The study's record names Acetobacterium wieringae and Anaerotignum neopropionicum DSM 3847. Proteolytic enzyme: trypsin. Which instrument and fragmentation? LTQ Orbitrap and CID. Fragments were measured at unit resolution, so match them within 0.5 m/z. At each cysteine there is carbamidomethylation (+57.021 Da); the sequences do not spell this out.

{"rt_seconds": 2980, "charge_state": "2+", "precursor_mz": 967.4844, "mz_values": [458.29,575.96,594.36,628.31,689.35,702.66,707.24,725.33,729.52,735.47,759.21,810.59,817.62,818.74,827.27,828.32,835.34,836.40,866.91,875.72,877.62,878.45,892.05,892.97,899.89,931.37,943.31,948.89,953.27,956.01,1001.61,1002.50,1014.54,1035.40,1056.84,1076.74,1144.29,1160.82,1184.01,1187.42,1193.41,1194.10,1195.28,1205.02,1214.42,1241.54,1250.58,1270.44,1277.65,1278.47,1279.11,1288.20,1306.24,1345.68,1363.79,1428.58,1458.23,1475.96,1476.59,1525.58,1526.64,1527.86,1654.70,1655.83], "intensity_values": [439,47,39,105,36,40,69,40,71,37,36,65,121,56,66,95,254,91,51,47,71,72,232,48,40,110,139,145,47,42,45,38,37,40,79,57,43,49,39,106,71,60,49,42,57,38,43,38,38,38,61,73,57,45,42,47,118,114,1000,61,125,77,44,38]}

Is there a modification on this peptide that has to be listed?
Modifications to report: none.

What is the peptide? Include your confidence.
1. VCMDQLMLDVTGIPDVK: 90%

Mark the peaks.
* 458.29 = y4
* 594.36 = y11++
* 628.31 = y6
* 729.52 = y7
* 828.32 = y8
* 878.45 = b7
* 943.31 = y9
* 1187.42 = b10-H2O or y11
* 1345.68 = b12-H2O
* 1428.58 = y13
* 1476.59 = b13
* 1526.64 = y14-NH3

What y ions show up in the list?
y4, y6, y7, y8, y9, y11 and y13.

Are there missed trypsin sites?
Count: 0.

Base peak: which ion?
Ion: b13. m/z: 1476.59. Corresponds to the first 13 residues (VCMDQLMLDVTGI), charge 1+.

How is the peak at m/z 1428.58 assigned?
m/z 1428.58 is identified as y13, representing the last 13 residues (QLMLDVTGIPDVK), charge 1+.